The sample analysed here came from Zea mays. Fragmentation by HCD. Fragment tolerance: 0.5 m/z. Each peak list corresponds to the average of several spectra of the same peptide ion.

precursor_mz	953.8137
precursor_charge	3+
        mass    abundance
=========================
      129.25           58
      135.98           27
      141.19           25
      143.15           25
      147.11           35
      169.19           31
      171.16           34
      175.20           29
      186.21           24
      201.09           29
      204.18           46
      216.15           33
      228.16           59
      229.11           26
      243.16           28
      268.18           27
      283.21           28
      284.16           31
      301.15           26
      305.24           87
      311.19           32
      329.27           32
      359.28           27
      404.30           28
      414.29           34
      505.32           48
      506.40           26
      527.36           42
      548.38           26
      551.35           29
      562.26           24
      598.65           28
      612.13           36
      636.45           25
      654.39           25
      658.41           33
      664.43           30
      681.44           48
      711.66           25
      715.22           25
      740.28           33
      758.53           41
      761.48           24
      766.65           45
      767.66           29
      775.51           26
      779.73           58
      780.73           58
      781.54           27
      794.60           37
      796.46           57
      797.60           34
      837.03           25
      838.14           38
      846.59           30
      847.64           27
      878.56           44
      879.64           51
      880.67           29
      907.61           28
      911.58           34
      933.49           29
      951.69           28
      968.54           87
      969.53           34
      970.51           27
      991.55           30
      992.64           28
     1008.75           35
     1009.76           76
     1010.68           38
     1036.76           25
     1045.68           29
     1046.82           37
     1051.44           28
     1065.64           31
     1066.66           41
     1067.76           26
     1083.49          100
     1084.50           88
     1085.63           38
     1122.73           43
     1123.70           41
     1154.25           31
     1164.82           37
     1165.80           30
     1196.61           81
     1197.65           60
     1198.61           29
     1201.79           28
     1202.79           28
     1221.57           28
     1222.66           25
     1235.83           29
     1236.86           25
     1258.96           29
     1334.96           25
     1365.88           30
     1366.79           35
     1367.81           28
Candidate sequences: {"IGGTPAVIHYLLEQ[+0.9840]GLLDGDC[+57.0215]MTVTGK": "99%"}
Cleavages seen: 18 of 26
Fragment matches: 147.11 y(1), 204.18 y(2), 305.24 y(3), 404.30 y(4), 505.32 y(5), 636.45 y(6), 796.46 y(7), 911.58 y(8), 968.54 y(9), 1083.49 y(10), 1196.61 y(11), 1366.79 y(13), 171.16 b(2), 228.16 b(3), 329.27 b(4), 846.59 b(9), 1122.73 b(11), 1235.83 b(12), 186.21 y(2)-H2O, 311.19 b(4)-H2O, 991.55 b(10)-H2O, 143.15 a(2), 797.60 y(7) 13C, 969.53 y(9) 13C, 1197.65 y(11) 13C, 1236.86 b(12) 13C, 1367.81 y(13) 13C